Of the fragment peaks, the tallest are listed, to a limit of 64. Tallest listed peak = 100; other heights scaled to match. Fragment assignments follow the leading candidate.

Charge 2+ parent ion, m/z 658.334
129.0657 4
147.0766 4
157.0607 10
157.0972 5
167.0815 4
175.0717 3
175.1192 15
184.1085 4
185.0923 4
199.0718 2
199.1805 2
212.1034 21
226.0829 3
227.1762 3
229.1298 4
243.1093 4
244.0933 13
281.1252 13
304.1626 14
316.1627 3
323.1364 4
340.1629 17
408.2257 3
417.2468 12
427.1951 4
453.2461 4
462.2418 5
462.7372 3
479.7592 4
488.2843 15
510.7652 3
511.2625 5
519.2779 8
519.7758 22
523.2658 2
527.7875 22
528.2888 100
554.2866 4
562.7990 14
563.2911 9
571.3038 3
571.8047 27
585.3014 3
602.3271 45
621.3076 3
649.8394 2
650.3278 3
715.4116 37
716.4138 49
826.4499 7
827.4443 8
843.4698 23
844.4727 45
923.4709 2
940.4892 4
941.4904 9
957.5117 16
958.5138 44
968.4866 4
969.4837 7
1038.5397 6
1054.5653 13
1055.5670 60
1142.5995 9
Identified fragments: 175.1192 -> y1; 304.1626 -> y2; 417.2468 -> y3; 488.2843 -> y4; 602.3271 -> y5; 715.4116 -> y6; 843.4698 -> y7; 957.5117 -> y8; 1054.5653 -> y9; 527.7875 -> y9^2; 571.3038 -> y10^2; 175.0717 -> b2; 585.3014 -> y5-NH3; 826.4499 -> y7-NH3; 940.4892 -> y8-NH3; 519.2779 -> y9-NH3^2; 157.0607 -> b2-H2O; 244.0933 -> b3-H2O; 147.0766 -> a2; 340.1629 -> internal PNQ; 427.1951 -> internal SPNQ; 453.2461 -> internal PNQL
Hits:
#1 SSSPNQLNAIQ(+0.98)R, confident, 99%
Elemental formula: C53H90N18O21; Calculated monoisotopic mass: 1314.6528 Da; Explained intensity: 36%; Backbone bonds with an ion: 10 of 11; Protein's organism: Pisum sativum; Residues the ladder does not order: none

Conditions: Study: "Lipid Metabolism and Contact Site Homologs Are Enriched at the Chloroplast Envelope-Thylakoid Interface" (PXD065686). Sample species: Lathyrus oleraceus. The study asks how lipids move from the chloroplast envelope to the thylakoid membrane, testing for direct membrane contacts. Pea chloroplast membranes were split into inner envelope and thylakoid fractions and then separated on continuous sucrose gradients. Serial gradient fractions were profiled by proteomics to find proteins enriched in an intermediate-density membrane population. Sample details: material: chloroplast membrane fraction; extract: sucrose gradient membrane fraction, in-gel tryptic digest. Protease: trypsin. MS/MS acquired on Orbitrap Eclipse.